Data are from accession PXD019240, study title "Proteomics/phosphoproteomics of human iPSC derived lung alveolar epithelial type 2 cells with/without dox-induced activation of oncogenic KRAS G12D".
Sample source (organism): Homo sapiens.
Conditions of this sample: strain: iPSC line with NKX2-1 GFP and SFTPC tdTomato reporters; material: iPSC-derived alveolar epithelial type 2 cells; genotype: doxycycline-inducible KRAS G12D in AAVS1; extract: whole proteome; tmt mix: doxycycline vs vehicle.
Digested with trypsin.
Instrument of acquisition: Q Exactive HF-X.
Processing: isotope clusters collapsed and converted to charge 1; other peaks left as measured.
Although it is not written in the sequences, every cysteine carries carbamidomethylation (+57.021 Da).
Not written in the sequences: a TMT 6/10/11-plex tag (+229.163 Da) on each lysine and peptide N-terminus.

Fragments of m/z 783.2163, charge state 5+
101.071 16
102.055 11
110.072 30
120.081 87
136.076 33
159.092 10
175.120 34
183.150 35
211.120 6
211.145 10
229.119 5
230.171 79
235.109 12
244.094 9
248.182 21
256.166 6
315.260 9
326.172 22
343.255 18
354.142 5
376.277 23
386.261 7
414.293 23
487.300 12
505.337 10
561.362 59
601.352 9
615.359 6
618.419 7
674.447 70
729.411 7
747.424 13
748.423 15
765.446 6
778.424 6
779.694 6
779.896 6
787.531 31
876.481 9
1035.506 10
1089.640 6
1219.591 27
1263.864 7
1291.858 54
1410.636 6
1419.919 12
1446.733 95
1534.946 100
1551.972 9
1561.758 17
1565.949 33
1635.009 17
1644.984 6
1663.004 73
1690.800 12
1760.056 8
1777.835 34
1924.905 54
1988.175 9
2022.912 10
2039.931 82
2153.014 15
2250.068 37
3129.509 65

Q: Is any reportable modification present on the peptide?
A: No reportable modification.

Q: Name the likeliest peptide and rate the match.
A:
* LAFLLFKQDQPIDFSEDARPSPCYQLAQR (confidence 99%)

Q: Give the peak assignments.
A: [(101.071, "imm(Q)"), (102.055, "imm(E)"), (120.081, "imm(F)"), (136.076, "imm(Y)"), (175.120, "y1"), (183.150, "int(PI-CO)"), (211.145, "int(PI)"), (229.119, "int(ID)"), (230.171, "whole tag"), (235.109, "int(FS)"), (244.094, "int(QD)"), (315.260, "a1"), (326.172, "int(PID)"), (343.255, "b1"), (414.293, "b2"), (487.300, "y4"), (505.337, "int(FK)"), (561.362, "b3"), (601.352, "int(KQD)"), (615.359, "y5"), (618.419, "int(LFK)"), (674.447, "b4"), (729.411, "int(KQDQ)"), (748.423, "int(FKQD)"), (778.424, "y6"), (787.531, "b5"), (1035.506, "y8"), (1219.591, "y10"), (1263.864, "a7"), (1291.858, "b7"), (1419.919, "b8"), (1446.733, "y12"), (1534.946, "b9"), (1561.758, "y13"), (1635.009, "a10"), (1644.984, "b10-H2O"), (1663.004, "b10"), (1690.800, "y14"), (1760.056, "b11"), (1777.835, "y15"), (1924.905, "y16"), (1988.175, "b13"), (2022.912, "y17-NH3"), (2039.931, "y17"), (2153.014, "y18"), (2250.068, "y19")]

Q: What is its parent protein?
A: Large ribosomal subunit protein mL38 (MRPL38, Q96DV4), residues 268 to 296.

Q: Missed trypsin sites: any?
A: Yes, 1; the enzyme did not cut after K7.

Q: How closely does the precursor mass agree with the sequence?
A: The calculated m/z equals 783.2162; accordingly, the error equals +0.1 ppm.

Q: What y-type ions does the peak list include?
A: y1, y4, y5, y6, y8, y10, y12, y13, y14, y15, y16, y17, y18 and y19.